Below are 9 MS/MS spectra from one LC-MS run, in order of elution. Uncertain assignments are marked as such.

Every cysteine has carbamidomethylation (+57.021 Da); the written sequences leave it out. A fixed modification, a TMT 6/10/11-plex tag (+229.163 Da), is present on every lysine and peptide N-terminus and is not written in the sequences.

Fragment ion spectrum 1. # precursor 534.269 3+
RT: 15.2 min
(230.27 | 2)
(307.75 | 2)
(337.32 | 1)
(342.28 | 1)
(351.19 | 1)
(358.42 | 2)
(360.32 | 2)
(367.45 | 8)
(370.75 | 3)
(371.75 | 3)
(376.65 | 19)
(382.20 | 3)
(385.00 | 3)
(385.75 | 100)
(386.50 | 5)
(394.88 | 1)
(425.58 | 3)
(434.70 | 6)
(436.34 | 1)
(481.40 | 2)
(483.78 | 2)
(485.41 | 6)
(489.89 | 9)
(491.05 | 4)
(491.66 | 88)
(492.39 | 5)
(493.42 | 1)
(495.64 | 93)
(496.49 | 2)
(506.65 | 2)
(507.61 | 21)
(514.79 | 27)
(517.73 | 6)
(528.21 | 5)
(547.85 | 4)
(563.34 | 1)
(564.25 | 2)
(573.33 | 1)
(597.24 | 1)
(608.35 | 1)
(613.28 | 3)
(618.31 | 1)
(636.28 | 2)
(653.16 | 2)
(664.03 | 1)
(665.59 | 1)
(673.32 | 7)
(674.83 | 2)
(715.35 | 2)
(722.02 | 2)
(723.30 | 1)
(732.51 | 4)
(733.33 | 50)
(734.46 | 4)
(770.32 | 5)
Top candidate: RPMSS[Phospho]PEMK (0.90); or RPMS[Phospho]SPEMK (0.10)
These differ only in where the modification sits.
Mods: phosphorylation on S5
Backbone bonds with an ion: 4 of 8
Species: Homo sapiens
Marked peaks for the first candidate:
* 367.45 = y4++
* 376.65 = y1
* 385.75 = b5-H3PO4++
* 386.50 = b1
* 434.70 = b6-H3PO4++
* 507.61 = y2
* 733.33 = y4
* 734.46 = y4 isotope

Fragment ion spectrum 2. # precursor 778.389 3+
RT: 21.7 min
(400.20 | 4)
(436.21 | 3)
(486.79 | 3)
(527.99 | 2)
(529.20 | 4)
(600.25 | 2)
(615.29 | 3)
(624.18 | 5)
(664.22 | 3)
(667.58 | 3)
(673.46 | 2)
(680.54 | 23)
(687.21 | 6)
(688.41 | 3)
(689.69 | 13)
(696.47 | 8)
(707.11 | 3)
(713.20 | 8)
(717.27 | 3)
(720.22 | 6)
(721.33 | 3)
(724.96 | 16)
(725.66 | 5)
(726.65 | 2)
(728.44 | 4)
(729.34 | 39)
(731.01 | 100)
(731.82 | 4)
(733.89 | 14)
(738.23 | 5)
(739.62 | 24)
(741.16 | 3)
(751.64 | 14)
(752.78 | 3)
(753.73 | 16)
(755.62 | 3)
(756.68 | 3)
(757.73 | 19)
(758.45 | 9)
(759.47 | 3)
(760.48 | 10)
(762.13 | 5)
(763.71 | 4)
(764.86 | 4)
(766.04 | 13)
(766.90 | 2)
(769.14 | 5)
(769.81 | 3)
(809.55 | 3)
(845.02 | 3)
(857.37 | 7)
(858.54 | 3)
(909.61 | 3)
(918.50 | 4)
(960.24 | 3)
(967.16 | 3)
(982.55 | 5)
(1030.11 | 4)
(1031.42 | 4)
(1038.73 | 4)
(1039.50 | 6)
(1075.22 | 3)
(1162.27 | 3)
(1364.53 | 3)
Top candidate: NKTS[Phospho]TTSSMVASAEQPR (0.70); or NKT[Phospho]STTSSMVASAEQPR (0.15); or NKTST[Phospho]TSSMVASAEQPR (0.05)
These differ only in where the modification sits.
Marked peaks for the first candidate:
* 400.20 = y3
* 436.21 = b4-H3PO4++
* 486.79 = b5-H3PO4++
* 529.20 = y4
* 600.25 = y5
* 687.21 = y6
* 688.41 = y6 isotope
* 689.69 = b9-H3PO4++
* 717.27 = y14-H3PO4++
* 739.62 = b10-H3PO4++
* 757.73 = y14-NH3++ or y14-H2O++
* 758.45 = y7
* 759.47 = y7 isotope
* 766.04 = y14++
* 857.37 = y8
* 858.54 = y8 isotope
* 918.50 = b14-H3PO4++
* 982.55 = b15-H3PO4++
* 1364.53 = y13

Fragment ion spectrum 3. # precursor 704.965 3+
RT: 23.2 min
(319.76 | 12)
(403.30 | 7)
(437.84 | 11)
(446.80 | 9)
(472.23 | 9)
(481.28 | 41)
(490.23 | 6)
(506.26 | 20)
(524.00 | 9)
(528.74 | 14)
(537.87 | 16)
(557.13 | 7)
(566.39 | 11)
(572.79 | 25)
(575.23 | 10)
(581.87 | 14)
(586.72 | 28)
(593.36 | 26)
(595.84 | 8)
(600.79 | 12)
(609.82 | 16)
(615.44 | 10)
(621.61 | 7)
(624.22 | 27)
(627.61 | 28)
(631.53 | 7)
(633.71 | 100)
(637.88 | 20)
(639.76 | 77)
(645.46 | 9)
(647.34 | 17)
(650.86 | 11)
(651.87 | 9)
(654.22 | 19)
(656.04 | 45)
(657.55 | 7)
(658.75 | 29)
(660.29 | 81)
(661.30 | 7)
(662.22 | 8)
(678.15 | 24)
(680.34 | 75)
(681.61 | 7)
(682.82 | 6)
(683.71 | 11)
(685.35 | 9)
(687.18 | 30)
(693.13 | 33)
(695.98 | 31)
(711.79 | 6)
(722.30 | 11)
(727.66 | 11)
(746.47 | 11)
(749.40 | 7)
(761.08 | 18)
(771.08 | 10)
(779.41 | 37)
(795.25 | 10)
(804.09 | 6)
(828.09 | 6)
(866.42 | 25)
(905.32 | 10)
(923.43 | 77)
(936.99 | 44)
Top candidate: THS[Phospho]TS[Phospho]SSLGSGESPFSR (0.30); or THS[Phospho]TSS[Phospho]SLGSGESPFSR (0.20); or T[Phospho]HSTS[Phospho]SSLGSGESPFSR (0.10); or THST[Phospho]S[Phospho]SSLGSGESPFSR (0.10); or another sequence or form (0.30)
These differ only in where the modification sits.
Marked peaks for the first candidate:
* 319.76 = b4-H3PO4++
* 403.30 = b5-H3PO4++
* 446.80 = b6-H3PO4++
* 490.23 = b7-H3PO4++
* 506.26 = y4
* 575.23 = b9-H3PO4++ or y5-H2O
* 586.72 = b8-H2O++
* 593.36 = y5
* 595.84 = b8++
* 615.44 = b9-H2O++
* 624.22 = b9++
* 647.34 = b11-H3PO4++
* 658.75 = b10-H2O++
* 711.79 = b12-H3PO4++
* 722.30 = y6
* 761.08 = b12++
* 779.41 = y7
* 804.09 = b14-H3PO4++
* 866.42 = y8
* 923.43 = y9

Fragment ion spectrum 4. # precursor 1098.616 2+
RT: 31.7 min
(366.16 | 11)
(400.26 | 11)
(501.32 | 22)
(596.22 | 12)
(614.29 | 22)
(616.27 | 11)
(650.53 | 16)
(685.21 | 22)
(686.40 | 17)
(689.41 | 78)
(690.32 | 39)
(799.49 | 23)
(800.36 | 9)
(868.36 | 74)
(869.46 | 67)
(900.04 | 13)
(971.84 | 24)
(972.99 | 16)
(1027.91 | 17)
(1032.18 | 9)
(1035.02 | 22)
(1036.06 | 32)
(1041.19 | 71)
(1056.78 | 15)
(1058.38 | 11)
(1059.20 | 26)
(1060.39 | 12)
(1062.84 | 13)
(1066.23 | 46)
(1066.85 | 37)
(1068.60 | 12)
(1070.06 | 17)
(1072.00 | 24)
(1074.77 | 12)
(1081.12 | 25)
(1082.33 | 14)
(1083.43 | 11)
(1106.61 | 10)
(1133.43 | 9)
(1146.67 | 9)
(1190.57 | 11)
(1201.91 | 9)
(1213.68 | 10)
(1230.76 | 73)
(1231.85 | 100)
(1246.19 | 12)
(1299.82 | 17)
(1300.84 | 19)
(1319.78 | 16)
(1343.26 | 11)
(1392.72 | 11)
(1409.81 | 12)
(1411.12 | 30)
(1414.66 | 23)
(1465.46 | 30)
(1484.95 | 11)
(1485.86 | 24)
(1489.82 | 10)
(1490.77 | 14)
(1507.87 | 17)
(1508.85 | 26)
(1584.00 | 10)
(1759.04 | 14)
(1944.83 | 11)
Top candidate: AVTIANS[Phospho]PSKPSEK (0.98)
Mods: phosphorylation on S7
Backbone bonds with an ion: 6 of 13
Species: Homo sapiens
Marked peaks:
* 400.26 = b2
* 501.32 = b3
* 614.29 = b4
* 650.53 = y8-H3PO4++
* 689.41 = y4
* 690.32 = y4 isotope
* 799.49 = b6
* 800.36 = b6 isotope
* 1213.68 = y7-NH3
* 1230.76 = y7
* 1299.82 = y8-H3PO4
* 1409.81 = b10-H3PO4
* 1484.95 = y10-H3PO4
* 1489.82 = b10-H2O
* 1490.77 = b10-NH3
* 1507.87 = b10

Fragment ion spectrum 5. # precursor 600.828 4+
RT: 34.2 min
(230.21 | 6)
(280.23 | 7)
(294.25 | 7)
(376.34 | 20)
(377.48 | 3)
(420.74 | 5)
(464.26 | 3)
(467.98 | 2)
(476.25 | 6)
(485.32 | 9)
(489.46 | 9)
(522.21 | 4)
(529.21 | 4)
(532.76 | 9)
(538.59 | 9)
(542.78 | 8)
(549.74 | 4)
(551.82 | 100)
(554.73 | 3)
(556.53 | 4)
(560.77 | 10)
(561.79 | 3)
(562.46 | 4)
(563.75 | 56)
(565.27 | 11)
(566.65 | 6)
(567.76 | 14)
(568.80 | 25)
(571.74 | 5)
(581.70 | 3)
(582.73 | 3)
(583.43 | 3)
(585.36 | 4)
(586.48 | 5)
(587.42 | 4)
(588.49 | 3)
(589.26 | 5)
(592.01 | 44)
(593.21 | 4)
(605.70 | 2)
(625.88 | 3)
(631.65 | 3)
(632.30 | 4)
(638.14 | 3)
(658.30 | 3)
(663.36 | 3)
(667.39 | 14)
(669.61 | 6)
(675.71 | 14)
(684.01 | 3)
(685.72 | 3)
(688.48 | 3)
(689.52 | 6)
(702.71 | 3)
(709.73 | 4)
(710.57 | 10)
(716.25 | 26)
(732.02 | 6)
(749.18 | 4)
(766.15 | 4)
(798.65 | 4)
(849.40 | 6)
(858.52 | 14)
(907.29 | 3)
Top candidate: KPS[Phospho]SEERETEISLK (0.50); or KPSS[Phospho]EERETEISLK (0.45)
These differ only in where the modification sits.
Species: Homo sapiens
Marked peaks for the first candidate:
* 376.34 = y1
* 485.32 = b5-H3PO4++
* 489.46 = y2
* 667.39 = y9++ or b2-NH3
* 689.52 = y4
* 732.02 = y10++
* 858.52 = y13-H3PO4++

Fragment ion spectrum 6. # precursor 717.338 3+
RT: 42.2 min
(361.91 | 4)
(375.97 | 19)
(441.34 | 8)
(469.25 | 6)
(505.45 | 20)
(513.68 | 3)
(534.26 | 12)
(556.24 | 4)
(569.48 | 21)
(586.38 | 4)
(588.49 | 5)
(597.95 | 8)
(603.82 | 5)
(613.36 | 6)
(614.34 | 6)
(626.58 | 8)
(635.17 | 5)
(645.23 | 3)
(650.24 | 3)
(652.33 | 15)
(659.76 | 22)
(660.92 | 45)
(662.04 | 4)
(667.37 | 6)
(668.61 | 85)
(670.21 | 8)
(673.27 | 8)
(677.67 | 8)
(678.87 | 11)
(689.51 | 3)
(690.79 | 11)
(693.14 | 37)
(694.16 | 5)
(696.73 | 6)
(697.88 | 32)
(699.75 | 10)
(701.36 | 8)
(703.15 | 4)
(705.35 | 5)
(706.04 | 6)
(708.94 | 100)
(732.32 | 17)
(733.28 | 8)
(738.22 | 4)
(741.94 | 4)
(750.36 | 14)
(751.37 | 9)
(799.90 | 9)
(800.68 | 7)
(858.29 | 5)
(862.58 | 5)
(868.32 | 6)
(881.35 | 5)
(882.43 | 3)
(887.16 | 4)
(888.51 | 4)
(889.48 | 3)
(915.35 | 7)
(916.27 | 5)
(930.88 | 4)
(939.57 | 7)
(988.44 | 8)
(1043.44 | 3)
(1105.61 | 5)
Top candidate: NVLGHMQQGGS[Phospho]PTPFDR (0.98)
Mods: phosphorylation on S11
Backbone bonds with an ion: 10 of 16
Species: Homo sapiens
Marked peaks:
* 375.97 = b5++
* 505.45 = b7++
* 534.26 = y4
* 556.24 = b3
* 569.48 = b8++
* 586.38 = y11-H3PO4++
* 597.95 = b9++
* 613.36 = b4
* 660.92 = b11-H3PO4++
* 732.32 = y6
* 750.36 = b5
* 799.90 = b13-H2O++
* 858.29 = y8-H3PO4
* 915.35 = y9-H3PO4
* 916.27 = y9-H3PO4 isotope
* 930.88 = b15++
* 939.57 = b16-H3PO4++
* 988.44 = b16++
* 1043.44 = y10-H3PO4

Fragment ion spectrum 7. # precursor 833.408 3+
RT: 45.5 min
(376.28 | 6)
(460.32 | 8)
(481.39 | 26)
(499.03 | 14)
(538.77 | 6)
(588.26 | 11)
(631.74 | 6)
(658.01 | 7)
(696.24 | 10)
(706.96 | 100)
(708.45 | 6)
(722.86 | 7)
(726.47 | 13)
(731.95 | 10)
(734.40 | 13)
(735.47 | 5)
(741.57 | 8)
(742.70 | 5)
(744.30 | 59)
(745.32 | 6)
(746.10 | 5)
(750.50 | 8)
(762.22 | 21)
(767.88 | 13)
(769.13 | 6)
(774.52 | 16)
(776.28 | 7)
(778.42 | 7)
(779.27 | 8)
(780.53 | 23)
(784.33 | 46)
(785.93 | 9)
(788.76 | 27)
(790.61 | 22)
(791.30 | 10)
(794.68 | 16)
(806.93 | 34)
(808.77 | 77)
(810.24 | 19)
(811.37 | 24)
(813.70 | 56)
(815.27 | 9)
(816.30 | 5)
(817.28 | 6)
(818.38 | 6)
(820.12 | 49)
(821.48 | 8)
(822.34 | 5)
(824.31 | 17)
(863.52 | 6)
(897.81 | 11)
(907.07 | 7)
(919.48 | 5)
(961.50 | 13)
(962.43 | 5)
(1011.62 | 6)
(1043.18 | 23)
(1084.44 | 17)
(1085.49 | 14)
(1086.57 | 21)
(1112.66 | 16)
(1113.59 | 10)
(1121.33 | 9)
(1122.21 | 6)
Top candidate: MVQSSPPIS[Phospho]GEDNKWER (0.45); or MVQSS[Phospho]PPISGEDNKWER (0.45); or MVQS[Phospho]SPPISGEDNKWER (0.05)
These differ only in where the modification sits.
Species: Homo sapiens
Marked peaks for the first candidate:
* 460.32 = b2
* 481.39 = y5++
* 538.77 = y6++
* 588.26 = b3
* 722.86 = y10-H3PO4++
* 734.40 = a5
* 744.30 = b5-H2O
* 762.22 = b5
* 820.12 = y12-H3PO4++ or y11++
* 863.52 = y13-H3PO4++
* 907.07 = y14-H3PO4++
* 961.50 = y5
* 962.43 = y5 isotope

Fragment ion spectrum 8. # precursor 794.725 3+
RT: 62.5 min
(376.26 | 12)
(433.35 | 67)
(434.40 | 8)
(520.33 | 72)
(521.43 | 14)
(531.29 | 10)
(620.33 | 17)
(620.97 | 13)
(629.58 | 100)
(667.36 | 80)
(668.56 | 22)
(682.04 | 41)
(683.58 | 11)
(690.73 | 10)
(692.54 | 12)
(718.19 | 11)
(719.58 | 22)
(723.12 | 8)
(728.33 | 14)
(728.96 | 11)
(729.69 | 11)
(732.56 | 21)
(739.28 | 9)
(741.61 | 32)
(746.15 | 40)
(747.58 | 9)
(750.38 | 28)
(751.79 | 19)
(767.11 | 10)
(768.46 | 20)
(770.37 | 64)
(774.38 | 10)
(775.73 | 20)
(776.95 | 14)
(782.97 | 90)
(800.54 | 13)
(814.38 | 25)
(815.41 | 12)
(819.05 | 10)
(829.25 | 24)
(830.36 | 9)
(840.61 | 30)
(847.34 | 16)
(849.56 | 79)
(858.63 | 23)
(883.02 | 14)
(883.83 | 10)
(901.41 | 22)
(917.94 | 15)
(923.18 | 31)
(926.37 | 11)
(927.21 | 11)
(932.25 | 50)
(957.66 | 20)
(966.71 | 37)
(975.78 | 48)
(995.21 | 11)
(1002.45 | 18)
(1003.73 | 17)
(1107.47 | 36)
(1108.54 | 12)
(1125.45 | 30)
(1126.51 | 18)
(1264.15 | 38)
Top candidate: TAESQTPT[Phospho]PSATSFFSGK (0.85); or TAESQTPTPS[Phospho]ATSFFSGK (0.10)
These differ only in where the modification sits.
Mods: phosphorylation on T8
Backbone bonds with an ion: 11 of 17
Species: Homo sapiens
Marked peaks for the first candidate:
* 376.26 = y1
* 433.35 = y2
* 434.40 = y2 isotope
* 520.33 = y3
* 521.43 = y3 isotope
* 531.29 = b3
* 629.58 = y10++
* 667.36 = y4
* 682.04 = b11-H2O++
* 690.73 = b11++
* 692.54 = b12-H3PO4++
* 719.58 = y12-H3PO4++ or y11++
* 728.33 = b5-H2O
* 741.61 = b12++
* 768.46 = y12++
* 814.38 = y5
* 815.41 = y5 isotope
* 819.05 = y13++
* 847.34 = b6
* 849.56 = b14-H2O++
* 858.63 = b14++
* 883.02 = y14++ or b15-H3PO4++
* 901.41 = y6
* 932.25 = b15++
* 975.78 = b16++
* 1002.45 = y7
* 1107.47 = b8-H2O
* 1108.54 = b8-H2O isotope
* 1125.45 = b8
* 1126.51 = b8 isotope

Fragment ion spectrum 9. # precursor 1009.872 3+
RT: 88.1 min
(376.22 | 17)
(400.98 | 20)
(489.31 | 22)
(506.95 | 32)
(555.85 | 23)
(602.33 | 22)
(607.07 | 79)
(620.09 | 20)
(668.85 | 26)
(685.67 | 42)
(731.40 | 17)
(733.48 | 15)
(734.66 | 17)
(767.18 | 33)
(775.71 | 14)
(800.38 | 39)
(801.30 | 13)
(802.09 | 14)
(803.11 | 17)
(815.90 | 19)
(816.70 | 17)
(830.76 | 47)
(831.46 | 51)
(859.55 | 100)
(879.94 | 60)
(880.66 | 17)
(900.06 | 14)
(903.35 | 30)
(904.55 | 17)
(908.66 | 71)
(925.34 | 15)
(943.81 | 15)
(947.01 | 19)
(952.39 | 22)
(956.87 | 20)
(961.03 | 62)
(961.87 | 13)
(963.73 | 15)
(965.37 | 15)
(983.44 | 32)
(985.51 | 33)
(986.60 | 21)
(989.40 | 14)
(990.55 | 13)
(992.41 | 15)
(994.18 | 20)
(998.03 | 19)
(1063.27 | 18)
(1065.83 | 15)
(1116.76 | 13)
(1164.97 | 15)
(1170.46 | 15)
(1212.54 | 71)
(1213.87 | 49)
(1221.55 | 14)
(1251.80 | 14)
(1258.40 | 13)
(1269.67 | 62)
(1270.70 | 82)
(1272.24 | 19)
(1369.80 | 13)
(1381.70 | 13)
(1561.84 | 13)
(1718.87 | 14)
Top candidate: GSKS[Phospho]PDLLMYQGPPDTAEIIK (0.80); or GS[Phospho]KSPDLLMYQGPPDTAEIIK (0.20)
These differ only in where the modification sits.
Species: Homo sapiens
Marked peaks for the first candidate:
* 376.22 = y1
* 489.31 = y2
* 506.95 = b6-H3PO4++
* 555.85 = b6++
* 602.33 = y3
* 607.07 = y9++
* 620.09 = b8-H3PO4++
* 668.85 = b8++
* 685.67 = b9-H3PO4++
* 731.40 = y4 or b3
* 767.18 = b10-H3PO4++
* 800.38 = b4-H3PO4
* 801.30 = b4-H3PO4 isotope
* 815.90 = b10++
* 831.46 = b11-H3PO4++
* 859.55 = b12-H3PO4++
* 879.94 = b11++
* 903.35 = y14++ or y6
* 908.66 = b12++
* 956.87 = b13++
* 1063.27 = b15++
* 1065.83 = y17++
* 1164.97 = b18-H3PO4++
* 1212.54 = y9
* 1213.87 = b18++
* 1221.55 = b19-H3PO4++
* 1269.67 = y10

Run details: The specimen is from Homo sapiens. Sample conditions: strain: HEK293T; material: cells; extract: phosphopeptide enrichment (Fe-NTA); fraction: 6. Proteins were proteolysed with trypsin. The instrument in this experiment was Orbitrap Fusion Lumos; ions were fragmented by CID. Low-resolution MS/MS; allow 0.5 m/z on fragment masses.